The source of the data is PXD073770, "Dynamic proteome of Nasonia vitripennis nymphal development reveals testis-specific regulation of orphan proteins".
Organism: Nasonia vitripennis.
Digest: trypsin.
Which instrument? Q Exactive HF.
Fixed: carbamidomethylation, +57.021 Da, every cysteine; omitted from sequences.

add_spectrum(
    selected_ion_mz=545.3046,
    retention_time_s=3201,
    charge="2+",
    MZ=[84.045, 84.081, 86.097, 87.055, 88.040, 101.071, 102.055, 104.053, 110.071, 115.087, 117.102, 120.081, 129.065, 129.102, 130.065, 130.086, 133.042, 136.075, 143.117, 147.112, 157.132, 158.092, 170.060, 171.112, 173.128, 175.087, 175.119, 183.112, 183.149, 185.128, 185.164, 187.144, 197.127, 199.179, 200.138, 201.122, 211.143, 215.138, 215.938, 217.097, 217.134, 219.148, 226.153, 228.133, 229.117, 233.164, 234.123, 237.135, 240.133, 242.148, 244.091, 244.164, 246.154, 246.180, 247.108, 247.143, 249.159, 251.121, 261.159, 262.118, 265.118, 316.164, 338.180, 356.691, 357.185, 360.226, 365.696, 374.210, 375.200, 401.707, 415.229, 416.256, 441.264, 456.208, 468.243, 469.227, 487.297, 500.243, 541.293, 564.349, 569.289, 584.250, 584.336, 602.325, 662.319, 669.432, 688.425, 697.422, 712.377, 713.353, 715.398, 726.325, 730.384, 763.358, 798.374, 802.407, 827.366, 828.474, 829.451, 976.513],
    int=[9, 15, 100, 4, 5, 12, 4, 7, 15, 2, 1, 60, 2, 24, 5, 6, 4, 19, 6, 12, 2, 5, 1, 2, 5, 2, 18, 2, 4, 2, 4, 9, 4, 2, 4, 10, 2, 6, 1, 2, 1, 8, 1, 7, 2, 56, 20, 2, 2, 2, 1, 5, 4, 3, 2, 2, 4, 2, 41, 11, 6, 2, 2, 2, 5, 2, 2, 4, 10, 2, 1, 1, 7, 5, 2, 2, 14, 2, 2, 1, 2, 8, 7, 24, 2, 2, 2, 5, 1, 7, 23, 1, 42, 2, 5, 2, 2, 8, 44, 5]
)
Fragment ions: 84.045 [imm(Q-NH3)] | 86.097 [imm(L/I)] | 88.040 [imm(D)] | 101.071 [imm(Q)] | 120.081 [imm(F)] | 158.092 [y1-NH3] | 175.119 [y1] | 200.138 [internal VQ-CO] | 201.122 [internal DL-CO] | 219.148 [internal FV-CO] | 228.133 [internal VQ] | 229.117 [internal DL] | 233.164 [a2] | 242.148 [internal LQ] | 244.091 [internal QD] | 246.154 [y2] | 247.143 [internal FV] | 261.159 [b2] | 356.691 [y6-H2O++] | 357.185 [y3-NH3] | 360.226 [b3] | 365.696 [y6++] | 374.210 [y3] | 375.200 [internal FVQ] | 415.229 [y7++] | 487.297 [y4] | 602.325 [y5] | 712.377 [y6-H2O] | 713.353 [y6-NH3] | 730.384 [y6] | 829.451 [y7] | 976.513 [y8]
Ranked matches:
* LFVQDLQAR [very strong]
Modified residues: none
Theoretical neutral mass: 1088.5978 Da
Precursor error: -2.9 ppm
Explained intensity: 61%
Bond coverage: 8 of 8
Residues the ladder does not order: none